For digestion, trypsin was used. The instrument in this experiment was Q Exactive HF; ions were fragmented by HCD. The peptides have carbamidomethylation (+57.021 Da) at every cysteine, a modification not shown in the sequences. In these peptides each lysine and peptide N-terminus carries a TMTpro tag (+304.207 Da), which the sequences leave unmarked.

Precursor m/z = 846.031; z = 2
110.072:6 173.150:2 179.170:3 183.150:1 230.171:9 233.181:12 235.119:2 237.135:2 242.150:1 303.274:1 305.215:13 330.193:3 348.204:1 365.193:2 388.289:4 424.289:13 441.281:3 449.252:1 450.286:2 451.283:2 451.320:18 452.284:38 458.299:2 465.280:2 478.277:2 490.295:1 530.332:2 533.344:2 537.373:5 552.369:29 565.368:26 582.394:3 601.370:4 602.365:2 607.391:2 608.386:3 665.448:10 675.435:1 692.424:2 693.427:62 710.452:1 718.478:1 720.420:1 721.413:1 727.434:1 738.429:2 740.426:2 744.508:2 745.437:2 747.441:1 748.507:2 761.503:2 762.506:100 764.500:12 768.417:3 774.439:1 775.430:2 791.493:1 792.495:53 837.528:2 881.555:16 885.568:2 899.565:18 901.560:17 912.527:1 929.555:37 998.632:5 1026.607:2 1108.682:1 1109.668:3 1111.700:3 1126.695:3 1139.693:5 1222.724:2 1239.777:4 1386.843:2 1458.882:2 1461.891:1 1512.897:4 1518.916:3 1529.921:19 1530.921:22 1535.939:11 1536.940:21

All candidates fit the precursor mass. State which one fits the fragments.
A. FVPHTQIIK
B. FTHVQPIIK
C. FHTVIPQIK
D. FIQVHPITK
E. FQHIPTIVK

Chosen: D (FIQVHPITK). Number of matched b and y ions: 3 for A, 3 for B, 3 for C, 17 for D and 4 for E.

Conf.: 0.99
Fragment annotation: 451.320: y1 | 552.369: y2 | 665.448: y3 | 762.506: y4 | 899.565: y5 | 450.286: y5²⁺ | 998.632: y6 | 1126.695: y7 | 1239.777: y8 | 452.284: b1 | 565.368: b2 | 693.427: b3 | 792.495: b4 | 929.555: b5 | 465.280: b5²⁺ | 1026.607: b6 | 1139.693: b7 | 881.555: y5-H2O | 441.281: y5-H2O²⁺ | 1108.682: y7-H2O | 1109.668: y7-NH3 | 912.527: b5-NH3 | 1222.724: b8-H2O | 424.289: a1 | 537.373: a2 | 764.500: a4 | 901.560: a5 | 1111.700: a7 | 235.119: internal HP | 237.135: internal VH | 242.150: internal IQ | 348.204: internal HPI | 365.193: internal QVH | 449.252: internal HPIT | 478.277: internal IQVH | 110.072: immonium H | 305.215: whole tag